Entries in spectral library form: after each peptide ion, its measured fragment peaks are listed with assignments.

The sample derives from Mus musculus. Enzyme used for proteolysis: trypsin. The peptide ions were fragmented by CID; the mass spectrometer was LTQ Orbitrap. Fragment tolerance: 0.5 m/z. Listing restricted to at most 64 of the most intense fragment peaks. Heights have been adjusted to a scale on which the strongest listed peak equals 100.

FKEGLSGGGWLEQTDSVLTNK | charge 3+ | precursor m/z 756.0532
362.36(24%) y3
475.45(29%) y4
494.37(14%)
541.25(13%)
552.93(20%)
558.51(17%)
574.51(16%) y5
575.41(12%)
615.16(15%)
624.41(16%) y11++
640.40(39%)
661.47(33%) y6
662.49(19%)
669.44(12%)
695.54(50%) b13++
728.32(14%)
730.61(12%)
732.20(14%)
735.44(17%)
736.75(15%)
737.56(25%)
738.51(33%)
739.41(12%)
741.50(14%)
744.47(100%)
745.34(26%)
746.30(19%)
747.44(20%)
748.25(12%)
776.54(60%) y7 or b8
777.51(12%)
794.62(13%)
803.28(30%)
803.97(24%)
846.70(18%) y16++
872.55(53%)
877.50(69%) y8
878.57(45%) y8 iso1
879.65(15%)
887.80(23%)
895.36(15%)
896.70(13%) b17++
897.75(14%)
944.31(15%)
953.37(48%) b18++
985.64(12%)
986.85(12%)
987.72(22%)
988.64(17%)
994.81(14%)
995.82(15%)
1004.77(14%)
1005.65(40%) y9
1006.55(19%) y9 iso1
1019.64(22%) b10
1020.68(15%) b10 iso1
1061.12(32%)
1116.57(12%)
1132.60(20%) b11
1133.62(16%) b11 iso1
1134.58(43%) y10
1135.62(18%) y10 iso1
1261.71(14%) b12
1262.69(15%)
Chance of being right: 99%

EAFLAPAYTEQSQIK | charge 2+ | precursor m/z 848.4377
415.33(2%)
427.24(3%)
443.30(6%) b4-H2O
461.40(4%) b4
475.35(3%) y4
487.41(5%)
504.34(3%) a5
514.33(7%) b5-H2O
532.29(19%) b5
533.36(4%) b5 iso1
583.06(4%)
603.45(2%) y5
618.29(2%)
732.47(4%) y6
748.77(6%)
772.55(4%)
781.26(3%)
782.40(2%)
786.16(3%)
790.77(4%)
807.42(3%)
812.82(7%)
813.57(4%)
817.84(3%)
819.65(3%)
820.57(2%)
821.60(3%)
824.79(2%)
825.65(3%)
826.90(7%)
828.01(2%)
829.76(6%)
830.67(13%)
831.48(6%)
832.40(4%)
833.52(8%) y7
834.68(8%)
835.96(3%)
837.07(4%)
838.78(3%)
839.73(3%)
865.60(3%)
936.28(3%)
950.87(3%)
951.97(3%)
958.45(2%)
973.06(2%)
987.06(7%)
996.64(5%) y8
1000.51(4%)
1040.07(3%)
1043.84(2%)
1075.77(3%)
1093.53(2%) b10
1101.64(3%)
1108.67(4%)
1158.32(3%)
1164.58(100%) y10
1165.62(46%) y10 iso1
1235.64(17%) y11
1236.70(8%) y11 iso1
1348.72(3%) y12
1408.61(3%)
1409.73(2%)
Chance of being right: 90%

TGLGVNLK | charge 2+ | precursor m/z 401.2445
159.06(14%) b2
175.19(4%)
227.22(13%)
228.22(3%)
242.29(3%) y2-H2O
251.29(3%)
272.25(29%) b3
273.26(4%)
286.24(3%)
299.25(3%)
311.37(3%)
322.50(31%) y6++
329.34(6%) b4
365.56(3%)
367.42(6%)
368.46(4%)
374.37(10%) y3
375.36(4%) y3 iso1
379.31(3%)
379.93(3%)
382.34(3%)
383.37(8%)
384.35(9%)
385.30(8%)
385.97(13%)
387.00(6%)
388.71(7%)
390.48(14%)
391.49(10%)
392.46(34%) p-H2O++
393.34(11%)
394.73(23%)
424.62(2%)
428.36(7%) b5
472.13(4%)
473.35(11%) y4
474.34(5%)
479.98(8%)
481.03(19%)
482.01(6%)
486.75(4%)
488.80(3%)
506.47(3%)
507.51(9%)
516.49(3%)
528.54(3%)
529.50(5%)
530.39(100%) y5
531.36(38%) y5 iso1
532.41(5%)
534.90(11%)
536.05(10%)
536.91(5%)
538.11(3%)
544.02(8%)
545.02(7%)
551.63(3%)
573.44(5%)
616.64(2%)
643.53(49%) y6
644.51(23%) y6 iso1
645.52(4%)
700.63(9%) y7
701.59(4%) y7 iso1
Chance of being right: 98%